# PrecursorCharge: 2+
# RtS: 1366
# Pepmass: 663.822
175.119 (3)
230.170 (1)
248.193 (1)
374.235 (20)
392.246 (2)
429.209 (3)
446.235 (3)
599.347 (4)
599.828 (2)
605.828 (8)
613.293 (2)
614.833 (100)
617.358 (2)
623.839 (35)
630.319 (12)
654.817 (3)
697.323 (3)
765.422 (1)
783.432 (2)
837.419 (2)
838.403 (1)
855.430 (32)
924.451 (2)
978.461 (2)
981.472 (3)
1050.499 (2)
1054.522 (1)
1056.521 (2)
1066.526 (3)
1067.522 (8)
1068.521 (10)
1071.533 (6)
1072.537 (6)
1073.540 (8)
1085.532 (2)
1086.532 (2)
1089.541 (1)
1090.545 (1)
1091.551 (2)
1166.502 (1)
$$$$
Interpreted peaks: 175.119 = y1; 446.235 = y4; 630.319 = y6; 855.430 = y8; 697.323 = b3; 978.461 = b6; 429.209 = y4-NH3; 613.293 = y6-NH3; 837.419 = y8-H2O; 838.403 = y8-NH3; 599.347 = b3-H3PO4; 783.432 = b5-H3PO4; 614.833 = precursor-H3PO4++; 654.817 = precursor-H2O++
Leading candidate: (+304.21)-S(+79.97)PQPSPSSR
Match confidence: 99%
Other candidates: none in contention
Elemental formula: C46[13C]7H89N14[15N]2O21P; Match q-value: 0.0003; Protein match: FERM, ARHGEF and pleckstrin domain-containing protein 2 (FARP2, O94887); Observed mass: 1325.629 Da; Residues the ladder does not order: P2-Q3, P4-S5

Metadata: The sample was sourced from Homo sapiens. The enzyme used for digestion was trypsin. Instrument: Orbitrap Ascend, HCD.